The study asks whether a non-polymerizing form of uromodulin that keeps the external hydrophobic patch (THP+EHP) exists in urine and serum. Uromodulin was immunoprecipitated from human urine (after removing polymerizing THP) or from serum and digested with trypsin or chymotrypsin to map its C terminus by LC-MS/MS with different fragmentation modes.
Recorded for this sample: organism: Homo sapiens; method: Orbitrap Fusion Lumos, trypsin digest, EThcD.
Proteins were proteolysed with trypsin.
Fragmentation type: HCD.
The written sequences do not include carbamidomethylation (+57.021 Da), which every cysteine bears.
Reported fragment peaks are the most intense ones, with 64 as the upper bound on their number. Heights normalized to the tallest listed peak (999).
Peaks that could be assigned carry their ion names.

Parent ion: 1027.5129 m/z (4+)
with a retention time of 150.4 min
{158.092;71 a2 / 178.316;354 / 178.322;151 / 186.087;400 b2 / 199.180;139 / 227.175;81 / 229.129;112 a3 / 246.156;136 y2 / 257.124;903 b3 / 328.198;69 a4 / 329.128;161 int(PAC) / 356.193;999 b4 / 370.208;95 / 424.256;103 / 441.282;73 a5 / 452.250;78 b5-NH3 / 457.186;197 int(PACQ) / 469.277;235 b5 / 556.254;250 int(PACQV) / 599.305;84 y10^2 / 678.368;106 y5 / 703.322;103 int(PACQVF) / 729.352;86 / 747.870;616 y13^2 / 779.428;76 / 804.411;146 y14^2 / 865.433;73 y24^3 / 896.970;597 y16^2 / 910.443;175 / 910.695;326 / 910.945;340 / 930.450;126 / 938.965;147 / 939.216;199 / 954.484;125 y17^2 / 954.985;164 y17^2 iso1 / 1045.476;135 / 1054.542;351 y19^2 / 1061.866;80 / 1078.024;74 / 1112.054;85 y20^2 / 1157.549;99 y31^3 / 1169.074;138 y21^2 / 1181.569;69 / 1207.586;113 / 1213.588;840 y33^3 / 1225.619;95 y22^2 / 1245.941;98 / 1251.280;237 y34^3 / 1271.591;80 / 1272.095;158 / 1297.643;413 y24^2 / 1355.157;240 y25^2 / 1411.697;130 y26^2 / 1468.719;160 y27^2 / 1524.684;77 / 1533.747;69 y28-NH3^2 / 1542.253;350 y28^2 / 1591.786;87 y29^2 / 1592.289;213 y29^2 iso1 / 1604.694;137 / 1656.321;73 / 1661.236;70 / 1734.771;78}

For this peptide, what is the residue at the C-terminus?
R, arginine.

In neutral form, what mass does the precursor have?
4106.022 Da, which is the difference m/z − 1.00728 multiplied by 4.

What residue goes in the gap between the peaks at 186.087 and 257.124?
The spacing of 71.037 matches alanine (A), whose residue mass is 71.037.

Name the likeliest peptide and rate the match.
NAAVLPACQVFNLDGSLNDSIDGKIPAEYAGLDRFEAR
Confidence in the match: confident

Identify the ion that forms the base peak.
The signal at m/z 356.193 corresponds to b4, namely the first 4 residues (NAAV), charge 1+.

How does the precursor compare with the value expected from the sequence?
Calculated m/z: 1027.5115; error: +1.4 ppm.

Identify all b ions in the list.
b2, b3, b4 and b5.

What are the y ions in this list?
y2, y5, y10, y13, y14, y16, y17, y19, y20, y21, y22, y24, y25, y26, y27, y28, y29, y31, y33 and y34.